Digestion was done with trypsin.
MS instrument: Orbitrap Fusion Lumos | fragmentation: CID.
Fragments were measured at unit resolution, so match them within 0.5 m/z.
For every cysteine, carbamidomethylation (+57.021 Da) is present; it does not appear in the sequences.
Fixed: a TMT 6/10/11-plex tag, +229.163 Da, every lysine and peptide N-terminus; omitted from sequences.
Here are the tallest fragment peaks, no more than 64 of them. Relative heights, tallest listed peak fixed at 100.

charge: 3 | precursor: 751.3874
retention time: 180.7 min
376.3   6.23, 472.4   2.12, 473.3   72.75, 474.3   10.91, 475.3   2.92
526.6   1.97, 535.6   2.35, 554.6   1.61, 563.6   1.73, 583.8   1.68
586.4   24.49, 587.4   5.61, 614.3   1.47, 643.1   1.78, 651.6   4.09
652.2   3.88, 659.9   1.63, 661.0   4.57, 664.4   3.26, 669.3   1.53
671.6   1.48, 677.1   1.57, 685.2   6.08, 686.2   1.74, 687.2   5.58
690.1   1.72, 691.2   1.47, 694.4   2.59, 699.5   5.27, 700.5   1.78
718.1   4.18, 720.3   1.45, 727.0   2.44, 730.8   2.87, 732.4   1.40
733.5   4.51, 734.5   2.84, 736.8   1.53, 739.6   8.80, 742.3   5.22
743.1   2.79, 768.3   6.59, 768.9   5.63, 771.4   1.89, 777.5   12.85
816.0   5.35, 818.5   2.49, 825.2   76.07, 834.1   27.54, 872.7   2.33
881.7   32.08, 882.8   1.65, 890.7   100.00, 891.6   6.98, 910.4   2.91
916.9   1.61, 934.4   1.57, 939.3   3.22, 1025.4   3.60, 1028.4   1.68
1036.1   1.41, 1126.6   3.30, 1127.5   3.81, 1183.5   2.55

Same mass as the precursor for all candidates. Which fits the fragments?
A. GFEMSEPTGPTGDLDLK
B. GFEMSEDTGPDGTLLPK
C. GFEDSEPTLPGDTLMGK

B: GFEMSEDTGPDGTLLPK. Counting the matched b and y ions gives 6 for A, 14 for B and 4 for C.

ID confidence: 99%
Assigned peaks:
  890.7 b15²⁺
  825.2 b14-H2O²⁺
  473.3 y2
  881.7 b15-H2O²⁺
  834.1 b14²⁺
  586.4 y3
  777.5 b13²⁺
  474.3 y2 isotope
  376.3 y1
  587.4 y3 isotope
  699.5 y4
  1025.4 b7
  910.4 b6
  694.4 b4
  1183.5 b9
  727.0 b12²⁺
  535.6 y8²⁺
  700.5 y4 isotope